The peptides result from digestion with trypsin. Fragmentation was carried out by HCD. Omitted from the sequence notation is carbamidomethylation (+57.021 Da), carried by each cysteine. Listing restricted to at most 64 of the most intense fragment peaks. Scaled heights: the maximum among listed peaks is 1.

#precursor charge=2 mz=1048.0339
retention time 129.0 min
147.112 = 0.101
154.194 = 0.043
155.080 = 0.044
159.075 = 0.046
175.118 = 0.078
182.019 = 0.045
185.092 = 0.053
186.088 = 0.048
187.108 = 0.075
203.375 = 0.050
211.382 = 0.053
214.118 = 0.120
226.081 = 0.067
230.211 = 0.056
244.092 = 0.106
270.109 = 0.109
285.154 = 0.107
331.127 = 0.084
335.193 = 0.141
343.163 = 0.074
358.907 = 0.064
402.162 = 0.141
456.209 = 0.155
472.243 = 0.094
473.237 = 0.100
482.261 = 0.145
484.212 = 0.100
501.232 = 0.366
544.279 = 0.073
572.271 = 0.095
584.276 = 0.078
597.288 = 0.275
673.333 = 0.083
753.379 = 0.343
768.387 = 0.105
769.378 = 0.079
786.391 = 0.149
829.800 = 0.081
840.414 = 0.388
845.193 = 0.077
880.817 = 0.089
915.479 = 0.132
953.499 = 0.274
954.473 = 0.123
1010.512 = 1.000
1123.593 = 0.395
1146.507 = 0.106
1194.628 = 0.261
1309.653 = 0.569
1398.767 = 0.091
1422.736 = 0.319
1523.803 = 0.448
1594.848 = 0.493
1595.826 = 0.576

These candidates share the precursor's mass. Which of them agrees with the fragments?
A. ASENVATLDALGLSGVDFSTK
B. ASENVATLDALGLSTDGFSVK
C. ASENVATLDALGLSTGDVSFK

A

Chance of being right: 99%
Fragment assignments: y1 147.112, y3 335.193, y4 482.261, y5 597.288, y7 753.379, y8 840.414, y9 953.499, y10 1010.512, y11 1123.593, y12 1194.628, y13 1309.653, y14 1422.736, y15 1523.803, y16 1594.848, b2 159.075, b4 402.162, b5 501.232, b6 572.271, b8 786.391, b3-H2O 270.109, b5-NH3 484.212, b8-H2O 768.387, b8-NH3 769.378, a5 473.237, NV internal 214.118, EN-H2O internal 226.081, EN internal 244.092, NVA internal 285.154, SEN internal 331.127, ENV internal 343.163